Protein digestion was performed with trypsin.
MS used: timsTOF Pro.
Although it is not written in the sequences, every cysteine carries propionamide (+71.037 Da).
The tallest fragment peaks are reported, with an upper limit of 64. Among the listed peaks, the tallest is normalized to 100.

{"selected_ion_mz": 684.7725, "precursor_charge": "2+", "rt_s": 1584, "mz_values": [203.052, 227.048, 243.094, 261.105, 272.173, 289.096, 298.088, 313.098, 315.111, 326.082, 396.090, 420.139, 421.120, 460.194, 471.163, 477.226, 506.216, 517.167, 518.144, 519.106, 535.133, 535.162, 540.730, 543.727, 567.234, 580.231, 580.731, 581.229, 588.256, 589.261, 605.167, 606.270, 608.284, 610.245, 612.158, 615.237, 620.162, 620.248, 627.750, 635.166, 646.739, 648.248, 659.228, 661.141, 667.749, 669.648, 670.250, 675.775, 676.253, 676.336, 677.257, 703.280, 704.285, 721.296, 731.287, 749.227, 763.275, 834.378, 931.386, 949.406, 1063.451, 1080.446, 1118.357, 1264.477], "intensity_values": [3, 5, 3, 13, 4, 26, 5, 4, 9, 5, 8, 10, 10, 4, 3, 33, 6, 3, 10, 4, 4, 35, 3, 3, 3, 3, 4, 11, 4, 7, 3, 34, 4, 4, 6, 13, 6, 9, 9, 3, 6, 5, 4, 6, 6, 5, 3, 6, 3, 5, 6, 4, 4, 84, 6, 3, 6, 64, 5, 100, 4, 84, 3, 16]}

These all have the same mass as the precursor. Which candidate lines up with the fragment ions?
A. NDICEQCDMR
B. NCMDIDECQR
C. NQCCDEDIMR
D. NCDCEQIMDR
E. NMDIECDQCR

Candidate B.

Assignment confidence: 0.99
Marked peaks: 261.105: a2, 289.096: b2, 420.139: b3, 421.120: internal CMD, 460.194: y3-17, 477.226: y3, 518.144: b4-17, 535.162: b4, 540.730: y8^2, 588.256: y4-18, 606.270: y4, 627.750: y9^2, 648.248: b5, 675.775: precursor-18^2, 676.253: precursor-17^2, 703.280: y5-18, 721.296: y5, 763.275: b6, 834.378: y6, 931.386: y7-18, 949.406: y7, 1080.446: y8